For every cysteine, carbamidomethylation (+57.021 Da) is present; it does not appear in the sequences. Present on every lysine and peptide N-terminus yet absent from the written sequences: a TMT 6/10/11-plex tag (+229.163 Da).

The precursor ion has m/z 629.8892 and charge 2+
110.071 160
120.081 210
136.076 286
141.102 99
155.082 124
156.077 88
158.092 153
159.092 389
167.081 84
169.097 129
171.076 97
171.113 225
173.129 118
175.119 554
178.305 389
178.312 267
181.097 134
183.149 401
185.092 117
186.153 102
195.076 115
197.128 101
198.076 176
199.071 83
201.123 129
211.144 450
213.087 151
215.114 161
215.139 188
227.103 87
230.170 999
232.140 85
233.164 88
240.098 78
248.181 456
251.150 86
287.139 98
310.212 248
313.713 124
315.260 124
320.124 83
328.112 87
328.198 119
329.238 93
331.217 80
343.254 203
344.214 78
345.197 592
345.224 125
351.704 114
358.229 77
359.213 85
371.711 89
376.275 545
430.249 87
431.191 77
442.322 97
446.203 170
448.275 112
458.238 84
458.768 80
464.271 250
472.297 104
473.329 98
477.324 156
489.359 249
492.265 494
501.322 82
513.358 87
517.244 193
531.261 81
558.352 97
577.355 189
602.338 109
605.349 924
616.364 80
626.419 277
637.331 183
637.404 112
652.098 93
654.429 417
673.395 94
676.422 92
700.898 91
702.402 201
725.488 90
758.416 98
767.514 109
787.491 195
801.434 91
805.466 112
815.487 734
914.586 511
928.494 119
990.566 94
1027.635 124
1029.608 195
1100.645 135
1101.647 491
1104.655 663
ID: DFLPLVLGR, probability 99%
Elemental formula: C57[13C]4H100N13[15N]O14
Explained intensity: 38%
Protein match: Eosinophil peroxidase (Epx, P49290)
Residues: 434-442
Neutral mass: 1257.764 Da
Order not fixed by the main ion series: none
Labelled peaks: 175.119 -> y1, 232.140 -> y2, 345.224 -> y3, 654.429 -> y6, 767.514 -> y7, 914.586 -> y8, 345.197 -> b1, 492.265 -> b2, 605.349 -> b3, 702.402 -> b4, 815.487 -> b5, 1027.635 -> b7, 158.092 -> y1-NH3, 215.114 -> y2-NH3, 328.198 -> y3-NH3, 637.404 -> y6-NH3, 464.271 -> a2, 577.355 -> a3, 787.491 -> a5, 310.212 -> PLV internal, 120.081 -> immonium F, 230.170 -> cleaved tag

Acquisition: Material from Mus musculus was analysed. The sample: material: jejunal tissue. Proteins were cut into peptides with trypsin. Spectra were acquired by HCD fragmentation; the instrument was Orbitrap Fusion Lumos.